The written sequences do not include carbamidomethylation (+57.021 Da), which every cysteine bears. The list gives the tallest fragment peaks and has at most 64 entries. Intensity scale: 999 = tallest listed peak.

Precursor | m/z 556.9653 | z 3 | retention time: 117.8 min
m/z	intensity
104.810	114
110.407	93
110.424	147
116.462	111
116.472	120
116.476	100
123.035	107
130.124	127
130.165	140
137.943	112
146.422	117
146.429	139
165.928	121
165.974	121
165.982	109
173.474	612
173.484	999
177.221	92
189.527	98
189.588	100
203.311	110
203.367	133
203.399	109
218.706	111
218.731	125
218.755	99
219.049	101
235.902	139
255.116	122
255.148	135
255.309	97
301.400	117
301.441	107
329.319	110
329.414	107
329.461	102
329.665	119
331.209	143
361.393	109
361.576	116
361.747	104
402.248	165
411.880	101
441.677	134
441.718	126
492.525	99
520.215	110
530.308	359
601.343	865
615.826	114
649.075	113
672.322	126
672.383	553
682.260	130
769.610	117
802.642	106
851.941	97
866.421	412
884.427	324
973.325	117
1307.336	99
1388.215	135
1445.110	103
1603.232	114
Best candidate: EGFTHVVNLAAQAGVR
Posterior probability: 90%
Mass error: -0.2 ppm | Bonds covered: 6 of 15 | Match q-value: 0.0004 | Neutral mass: 1667.874 Da
Assignments: 331.21 is y3, 402.25 is y4, 530.31 is y5, 601.34 is y6, 672.38 is y7, 866.42 is b8-18, 884.43 is b8

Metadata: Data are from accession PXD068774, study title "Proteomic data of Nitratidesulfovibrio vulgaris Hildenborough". The sample derives from Nitratidesulfovibrio vulgaris str. Hildenborough. Experimental condition: strain: Hildenborough DSM 644; material: whole cell pellet; treatment: no sulfamethoxazole; dose: 0 µM; medium: hydrogen, acetate, sulfate; time: day 31, late stationary phase; extract: tryptic digest of crude extract. Peptides were generated by digestion with trypsin. Fragment spectra were generated by HCD and measured on Orbitrap Fusion.